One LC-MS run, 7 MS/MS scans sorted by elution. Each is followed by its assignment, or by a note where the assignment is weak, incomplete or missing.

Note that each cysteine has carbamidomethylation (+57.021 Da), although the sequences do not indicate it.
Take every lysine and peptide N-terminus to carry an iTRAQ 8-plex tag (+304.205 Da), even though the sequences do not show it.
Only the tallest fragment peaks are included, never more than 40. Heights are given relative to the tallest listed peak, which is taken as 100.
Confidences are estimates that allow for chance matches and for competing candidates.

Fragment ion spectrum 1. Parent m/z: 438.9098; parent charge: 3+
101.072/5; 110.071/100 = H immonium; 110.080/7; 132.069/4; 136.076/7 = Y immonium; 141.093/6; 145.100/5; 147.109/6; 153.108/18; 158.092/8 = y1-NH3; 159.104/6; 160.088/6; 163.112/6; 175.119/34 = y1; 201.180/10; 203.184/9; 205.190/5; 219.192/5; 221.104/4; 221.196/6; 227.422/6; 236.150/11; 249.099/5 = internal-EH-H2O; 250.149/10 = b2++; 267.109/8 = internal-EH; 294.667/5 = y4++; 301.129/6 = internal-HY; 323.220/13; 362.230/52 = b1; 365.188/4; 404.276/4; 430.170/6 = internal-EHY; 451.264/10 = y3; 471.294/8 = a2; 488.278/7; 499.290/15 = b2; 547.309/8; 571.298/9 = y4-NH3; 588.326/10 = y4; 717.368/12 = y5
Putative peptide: GHVEHYIR
Chance of being right: 90%
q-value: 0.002
Observed mass: 1313.708 Da
Order not fixed by the main ion series: Y6-I7

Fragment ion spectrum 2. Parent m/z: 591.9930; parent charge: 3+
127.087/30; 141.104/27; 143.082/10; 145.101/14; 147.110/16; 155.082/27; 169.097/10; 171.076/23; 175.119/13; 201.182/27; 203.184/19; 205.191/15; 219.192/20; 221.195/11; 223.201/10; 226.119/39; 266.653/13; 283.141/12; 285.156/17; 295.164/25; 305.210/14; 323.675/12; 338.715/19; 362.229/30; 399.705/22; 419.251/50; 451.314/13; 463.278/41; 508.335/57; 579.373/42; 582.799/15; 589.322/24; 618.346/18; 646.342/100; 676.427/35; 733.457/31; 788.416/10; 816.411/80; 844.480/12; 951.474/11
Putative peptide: no confident match
Observed mass: 1772.957 Da

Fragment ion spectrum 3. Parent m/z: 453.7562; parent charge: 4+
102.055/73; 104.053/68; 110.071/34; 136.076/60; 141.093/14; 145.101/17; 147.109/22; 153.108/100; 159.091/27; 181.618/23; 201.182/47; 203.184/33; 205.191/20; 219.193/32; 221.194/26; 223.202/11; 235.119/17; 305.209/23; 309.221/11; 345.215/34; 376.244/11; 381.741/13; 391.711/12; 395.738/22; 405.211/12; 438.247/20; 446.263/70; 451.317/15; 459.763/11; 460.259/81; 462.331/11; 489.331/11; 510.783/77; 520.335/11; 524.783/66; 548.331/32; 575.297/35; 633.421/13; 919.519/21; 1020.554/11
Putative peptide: unidentified
Observed mass: 1810.996 Da

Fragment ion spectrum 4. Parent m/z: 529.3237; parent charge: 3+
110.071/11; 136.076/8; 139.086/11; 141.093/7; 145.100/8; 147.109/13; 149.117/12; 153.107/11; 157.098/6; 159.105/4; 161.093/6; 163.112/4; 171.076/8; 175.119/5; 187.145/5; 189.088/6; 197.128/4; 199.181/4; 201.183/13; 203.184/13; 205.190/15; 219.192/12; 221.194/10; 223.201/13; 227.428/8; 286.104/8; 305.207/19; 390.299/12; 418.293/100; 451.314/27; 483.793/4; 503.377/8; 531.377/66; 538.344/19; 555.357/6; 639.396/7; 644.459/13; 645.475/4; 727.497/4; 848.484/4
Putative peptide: unidentified
Observed mass: 1584.949 Da

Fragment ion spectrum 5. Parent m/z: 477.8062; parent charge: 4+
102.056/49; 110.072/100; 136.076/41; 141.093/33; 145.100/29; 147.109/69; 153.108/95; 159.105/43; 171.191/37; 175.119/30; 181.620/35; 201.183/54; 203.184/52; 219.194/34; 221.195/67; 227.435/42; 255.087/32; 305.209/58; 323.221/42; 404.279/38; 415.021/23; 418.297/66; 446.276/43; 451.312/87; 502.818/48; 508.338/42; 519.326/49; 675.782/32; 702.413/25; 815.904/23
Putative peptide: unassigned
Observed mass: 1907.196 Da

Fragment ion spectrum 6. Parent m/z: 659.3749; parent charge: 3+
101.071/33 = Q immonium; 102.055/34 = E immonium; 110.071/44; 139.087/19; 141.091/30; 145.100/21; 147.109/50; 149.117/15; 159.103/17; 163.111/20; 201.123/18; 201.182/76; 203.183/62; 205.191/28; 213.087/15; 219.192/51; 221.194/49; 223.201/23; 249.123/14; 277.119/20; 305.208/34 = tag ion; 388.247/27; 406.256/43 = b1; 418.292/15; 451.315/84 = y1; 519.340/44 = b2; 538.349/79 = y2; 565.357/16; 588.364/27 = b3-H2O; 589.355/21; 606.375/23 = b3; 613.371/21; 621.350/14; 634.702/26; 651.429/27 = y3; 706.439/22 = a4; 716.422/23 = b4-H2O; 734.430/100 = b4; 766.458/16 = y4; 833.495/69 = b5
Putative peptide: TISQVFETDISK
Chance of being right: 99%
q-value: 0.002
Observed mass: 1975.103 Da
Order not fixed by the main ion series: F6-T8

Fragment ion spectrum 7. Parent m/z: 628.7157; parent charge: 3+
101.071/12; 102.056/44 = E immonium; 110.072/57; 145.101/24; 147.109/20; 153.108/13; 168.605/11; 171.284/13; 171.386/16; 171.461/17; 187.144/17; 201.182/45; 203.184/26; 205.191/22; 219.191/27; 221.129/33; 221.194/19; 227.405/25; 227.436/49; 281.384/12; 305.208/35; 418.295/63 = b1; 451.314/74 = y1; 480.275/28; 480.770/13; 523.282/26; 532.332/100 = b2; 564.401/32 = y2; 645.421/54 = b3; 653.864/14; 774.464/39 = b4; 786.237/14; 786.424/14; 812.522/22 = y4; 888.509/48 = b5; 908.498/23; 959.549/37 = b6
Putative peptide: INIENALTFLK
Chance of being right: 99%
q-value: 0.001
Observed mass: 1883.125 Da
Order not fixed by the main ion series: T8-F9

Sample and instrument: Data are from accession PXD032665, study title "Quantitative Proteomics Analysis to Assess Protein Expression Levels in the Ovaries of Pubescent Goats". Taxonomy: Capra hircus. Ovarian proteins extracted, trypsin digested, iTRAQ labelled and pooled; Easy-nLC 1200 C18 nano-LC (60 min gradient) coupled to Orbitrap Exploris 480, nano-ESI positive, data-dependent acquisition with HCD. Experimental condition: strain: Anhui white goat; material: ovary; itraq mix: prepubertal and pubertal ovaries. For digestion, trypsin was used.